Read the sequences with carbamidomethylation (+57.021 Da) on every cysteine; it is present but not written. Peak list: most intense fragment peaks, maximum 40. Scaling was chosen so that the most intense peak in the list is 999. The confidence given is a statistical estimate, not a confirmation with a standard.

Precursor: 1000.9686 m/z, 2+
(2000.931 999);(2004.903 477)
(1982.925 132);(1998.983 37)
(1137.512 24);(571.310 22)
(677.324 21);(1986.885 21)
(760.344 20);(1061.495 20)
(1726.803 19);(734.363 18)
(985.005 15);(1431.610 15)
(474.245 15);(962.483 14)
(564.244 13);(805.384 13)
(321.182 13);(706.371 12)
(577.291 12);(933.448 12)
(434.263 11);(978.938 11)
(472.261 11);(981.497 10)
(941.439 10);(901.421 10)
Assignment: QFK[+86.0368]SEAYQQQIEMER
Confidence in the match: uncertain
Neutral mass: 1999.923 Da
Peak identities: b3-H2O 472.26 | y4 564.24 | b4 577.29 | y5 677.32 | b6-NH3 760.34 | y6 805.38 | y7 933.45 | y8 1061.50 | precursor 2000.93

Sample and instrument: Source species: Mus musculus. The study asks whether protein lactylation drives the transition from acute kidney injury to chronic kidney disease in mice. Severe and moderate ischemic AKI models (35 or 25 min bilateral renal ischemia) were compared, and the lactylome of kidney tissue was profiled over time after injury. The sample: material: kidney. Protease for the digest: trypsin. The instrument used was timsTOF Pro. Fragment peaks have been charge-reduced to 1+ wherever their charge could be determined.